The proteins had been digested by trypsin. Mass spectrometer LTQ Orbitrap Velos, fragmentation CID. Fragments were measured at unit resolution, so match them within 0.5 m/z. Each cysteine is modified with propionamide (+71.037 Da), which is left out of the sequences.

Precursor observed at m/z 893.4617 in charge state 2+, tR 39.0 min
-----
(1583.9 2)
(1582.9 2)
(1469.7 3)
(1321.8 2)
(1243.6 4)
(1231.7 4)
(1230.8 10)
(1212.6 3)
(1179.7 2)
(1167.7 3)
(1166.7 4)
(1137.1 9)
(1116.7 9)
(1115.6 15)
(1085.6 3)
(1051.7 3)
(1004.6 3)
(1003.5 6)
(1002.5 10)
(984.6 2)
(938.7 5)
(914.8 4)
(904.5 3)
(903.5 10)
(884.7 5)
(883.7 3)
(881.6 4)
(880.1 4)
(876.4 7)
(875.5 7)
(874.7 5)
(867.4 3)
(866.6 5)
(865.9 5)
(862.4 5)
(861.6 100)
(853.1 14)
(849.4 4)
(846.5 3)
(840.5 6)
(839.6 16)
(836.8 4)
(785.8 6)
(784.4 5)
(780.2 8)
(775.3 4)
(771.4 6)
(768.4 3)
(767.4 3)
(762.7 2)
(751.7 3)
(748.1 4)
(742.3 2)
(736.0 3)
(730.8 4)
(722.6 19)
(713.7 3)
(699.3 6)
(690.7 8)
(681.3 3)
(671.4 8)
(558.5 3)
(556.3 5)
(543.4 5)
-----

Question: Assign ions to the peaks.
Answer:
ion	m/z
y5	543.4
y6	699.3
y7	846.5
y8	903.5
y9	1002.5
y10	1115.6
y11	1230.8
y13++	722.6
b5	556.3
b6	671.4
b7	784.4
b11	1243.6
b13	1469.7
b14	1582.9
y9-H2O	984.6
y11-H2O	1212.6
b7-NH3	767.4
y8 isotope	904.5
y9 isotope	1003.5
y10 isotope	1116.7
y11 isotope	1231.7
b14 isotope	1583.9

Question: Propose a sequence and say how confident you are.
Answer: LNDNVDIVGM[+15.9949]RPEIGK
Certainty: almost certain, 99%